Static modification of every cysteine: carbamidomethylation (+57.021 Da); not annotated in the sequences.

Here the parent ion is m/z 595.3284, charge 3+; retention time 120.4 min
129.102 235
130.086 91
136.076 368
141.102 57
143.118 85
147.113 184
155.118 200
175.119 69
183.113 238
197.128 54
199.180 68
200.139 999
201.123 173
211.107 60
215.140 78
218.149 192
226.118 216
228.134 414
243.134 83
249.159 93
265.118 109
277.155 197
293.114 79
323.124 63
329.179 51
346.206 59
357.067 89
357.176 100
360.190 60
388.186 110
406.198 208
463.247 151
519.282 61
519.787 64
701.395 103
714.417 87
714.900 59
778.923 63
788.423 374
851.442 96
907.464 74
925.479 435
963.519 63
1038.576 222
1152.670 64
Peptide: NLEYLLLHSNQLQAK
Certainty: 0.99
Chemical formula: C80H130N22O24; Theoretical neutral mass: 1782.9628 Da; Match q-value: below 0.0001; Source protein: Podocan (Podn, Q7TQ62); Position in protein: 335-349; Protein's organism: Mus musculus; Observed mass: 1782.963 Da; Stretches of unproven order: N1-L2, Y4-L6, N10-L12
Ions assigned: 129.102 y_1-18, 130.086 y_1-17, 136.076 imm Y, 147.113 y_1, 200.139 a_2, 201.123 y_2-17, 211.107 b_2-17, 215.140 internal LE-28, 218.149 y_2, 228.134 b_2, 243.134 internal LE, 249.159 internal YL-28, 265.118 internal EY-28, 277.155 internal YL, 293.114 internal EY, 329.179 a_3, 346.206 y_3, 357.176 b_3, 388.186 internal LEY-18, 406.198 internal LEY, 463.247 y_8^2, 519.282 internal LEYL, 519.787 y_9^2, 701.395 y_6, 714.417 y_12^2, 778.923 y_13^2, 788.423 y_7, 907.464 y_8-18, 925.479 y_8, 1038.576 y_9

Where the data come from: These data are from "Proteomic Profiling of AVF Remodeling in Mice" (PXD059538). Sample from Mus musculus. Recorded for this sample: material: inferior vena cava tissue; time: postoperative day 7. Protein cleavage by trypsin. Mass spectrometer used: Q Exactive HF.